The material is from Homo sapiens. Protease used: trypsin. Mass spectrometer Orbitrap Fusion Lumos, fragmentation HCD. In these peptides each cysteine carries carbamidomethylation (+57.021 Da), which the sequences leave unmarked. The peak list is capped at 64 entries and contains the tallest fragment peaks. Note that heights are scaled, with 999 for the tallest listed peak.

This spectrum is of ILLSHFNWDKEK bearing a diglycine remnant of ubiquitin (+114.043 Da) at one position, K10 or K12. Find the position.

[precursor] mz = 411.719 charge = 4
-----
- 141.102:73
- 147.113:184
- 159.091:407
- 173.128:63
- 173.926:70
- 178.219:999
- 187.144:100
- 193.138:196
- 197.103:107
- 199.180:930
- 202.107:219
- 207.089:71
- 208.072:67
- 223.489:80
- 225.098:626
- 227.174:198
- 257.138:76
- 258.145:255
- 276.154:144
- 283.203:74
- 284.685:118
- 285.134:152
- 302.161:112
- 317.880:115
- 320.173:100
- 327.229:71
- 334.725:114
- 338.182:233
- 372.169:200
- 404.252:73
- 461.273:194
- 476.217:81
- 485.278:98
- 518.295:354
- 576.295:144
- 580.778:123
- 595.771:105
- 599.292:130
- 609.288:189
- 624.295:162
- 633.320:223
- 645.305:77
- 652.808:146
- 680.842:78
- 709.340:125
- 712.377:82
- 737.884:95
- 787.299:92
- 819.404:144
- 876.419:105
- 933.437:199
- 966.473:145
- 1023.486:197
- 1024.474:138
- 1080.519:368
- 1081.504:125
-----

The site of modification is K10; the peptide is ILLSHFNWDK[+114.0429]EK. y1 at 147.113 and y2 at 276.154 will fit K10 but will not fit K12.

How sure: confident
Peak identities: 147.113 y1; 159.091 W immonium; 199.180 a2; 227.174 b2; 258.145 y2-18; 276.154 y2; 320.173 LSH-18 internal; 338.182 LSH internal; 372.169 SHF internal; 518.295 y3; 609.288 y8^2; 633.320 y4; 652.808 y9^2; 709.340 y10^2; 819.404 y5; 933.437 y6; 1080.519 y7